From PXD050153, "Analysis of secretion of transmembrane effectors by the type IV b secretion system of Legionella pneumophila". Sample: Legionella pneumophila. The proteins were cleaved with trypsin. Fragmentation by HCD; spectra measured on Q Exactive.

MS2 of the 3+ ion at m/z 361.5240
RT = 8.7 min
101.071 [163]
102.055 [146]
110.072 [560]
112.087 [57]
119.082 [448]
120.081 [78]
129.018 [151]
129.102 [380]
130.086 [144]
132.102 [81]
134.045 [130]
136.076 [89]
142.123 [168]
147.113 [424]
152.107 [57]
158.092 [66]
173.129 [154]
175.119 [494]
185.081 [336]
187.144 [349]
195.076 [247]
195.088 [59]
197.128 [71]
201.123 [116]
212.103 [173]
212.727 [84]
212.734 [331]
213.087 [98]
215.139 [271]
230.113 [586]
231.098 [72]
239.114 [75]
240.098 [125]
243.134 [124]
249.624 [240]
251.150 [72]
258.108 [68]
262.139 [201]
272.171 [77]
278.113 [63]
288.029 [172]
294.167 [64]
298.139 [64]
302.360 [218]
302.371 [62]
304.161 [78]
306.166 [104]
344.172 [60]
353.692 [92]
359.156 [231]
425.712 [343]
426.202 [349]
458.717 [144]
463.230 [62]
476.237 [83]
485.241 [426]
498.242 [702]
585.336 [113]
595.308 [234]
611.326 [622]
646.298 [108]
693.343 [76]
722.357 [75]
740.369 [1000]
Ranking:
  ITQELHGER [99%]
Modified residues: none | Formula: C45H75N15O16 | Calculated monoisotopic mass: 1081.5516 Da | Mass error: -1.3 ppm | Matched intensity: 58% | Backbone bonds with an ion: 7 of 8 | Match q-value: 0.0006 | Observed mass: 1081.550 Da | Stretches of unproven order: H6-G7
Matched peaks:
  101.071 imm(Q)
  102.055 imm(E)
  110.072 imm(H)
  112.087 imm(R-NH3)
  158.092 y1-NH3
  175.119 y1
  187.144 a2
  195.088 int. HG
  197.128 b2-H2O
  212.103 int. TQ-H2O
  215.139 b2
  230.113 int. TQ
  240.098 int. QE-H2O
  243.134 int. EL
  249.624 y4++
  251.150 int. LH
  258.108 int. QE
  304.161 y2
  306.166 y5++
  359.156 int. TQE
  425.712 y7-H2O++
  426.202 y7-NH3++
  476.237 y8-H2O++
  485.241 y8++
  498.242 y4
  611.326 y5
  722.357 y6-H2O
  740.369 y6